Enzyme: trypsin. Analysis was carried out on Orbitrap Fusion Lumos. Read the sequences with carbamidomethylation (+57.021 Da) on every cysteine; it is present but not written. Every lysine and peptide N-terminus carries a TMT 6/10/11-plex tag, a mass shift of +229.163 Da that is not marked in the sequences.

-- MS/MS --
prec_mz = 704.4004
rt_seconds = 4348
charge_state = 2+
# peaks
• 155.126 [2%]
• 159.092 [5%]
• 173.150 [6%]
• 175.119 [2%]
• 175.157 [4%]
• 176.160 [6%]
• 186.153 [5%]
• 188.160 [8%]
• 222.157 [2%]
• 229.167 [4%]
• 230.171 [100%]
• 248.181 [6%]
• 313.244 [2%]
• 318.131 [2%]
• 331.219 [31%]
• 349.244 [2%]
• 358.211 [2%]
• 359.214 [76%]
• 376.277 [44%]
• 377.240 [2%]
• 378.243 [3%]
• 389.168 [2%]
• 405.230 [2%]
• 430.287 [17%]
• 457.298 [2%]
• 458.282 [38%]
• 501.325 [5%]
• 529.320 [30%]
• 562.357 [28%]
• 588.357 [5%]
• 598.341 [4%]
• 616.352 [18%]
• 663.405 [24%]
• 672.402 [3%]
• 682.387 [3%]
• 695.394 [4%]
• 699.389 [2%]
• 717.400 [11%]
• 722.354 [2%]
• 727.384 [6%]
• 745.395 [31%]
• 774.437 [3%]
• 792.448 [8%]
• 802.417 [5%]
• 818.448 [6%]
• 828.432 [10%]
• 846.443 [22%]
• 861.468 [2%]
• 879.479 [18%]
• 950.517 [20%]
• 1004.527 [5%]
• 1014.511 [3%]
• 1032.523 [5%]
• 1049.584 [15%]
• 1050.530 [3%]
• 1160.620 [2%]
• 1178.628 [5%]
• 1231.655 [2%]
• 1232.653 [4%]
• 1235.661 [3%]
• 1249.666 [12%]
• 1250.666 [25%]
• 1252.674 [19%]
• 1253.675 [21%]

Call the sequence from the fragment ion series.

Converting the precursor at m/z 704.4004 (2+) to neutral mass gives 1406.786 Da.

y series from the C-terminal end, starting value H2O + H+ (19.018):
y1 376.277: +357.259 = K(+229.16)
y2 562.357: +186.080 = W
y3 663.405: +101.048 = T
y4 792.448: +129.043 = E
y5 879.479: +87.031 = S
y6 950.517: +71.038 = A
y7 1049.584: +99.067 = V
Taking the last y ion from MH+ leaves 358.21 = E with the terminal +229.16

From the N-terminus, the b series, with one proton (1.007) as its origin:
b1 359.214: +358.207 = E with the terminal +229.16
b2 458.282: +99.068 = V
b3 529.320: +71.038 = A
b4 616.352: +87.032 = S
b5 745.395: +129.043 = E
b6 846.443: +101.048 = T
b7 1032.523: +186.080 = W
End of the b ladder to MH+ - H2O: 357.26 = K(+229.16)

Peptide: EVASETWK | calculated mass: 1406.781 Da.

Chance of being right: 0.99
Labelled peaks: y1 (376.277), y2 (562.357), y3 (663.405), y4 (792.448), y5 (879.479), y6 (950.517), y7 (1049.584), b1 (359.214), b2 (458.282), b3 (529.320), b4 (616.352), b5 (745.395), b6 (846.443), b7 (1032.523), y4-H2O (774.437), y5-H2O (861.468), b4-H2O (598.341), b5-H2O (727.384), b6-H2O (828.432), b7-H2O (1014.511), a1 (331.219), a2 (430.287), a3 (501.325), a4 (588.357), a5 (717.400), a6 (818.448), a7 (1004.527), p-H2O++ (695.394), int(SET) (318.131), int(ASET) (389.168), Imm-W (159.092), whole tag (230.171)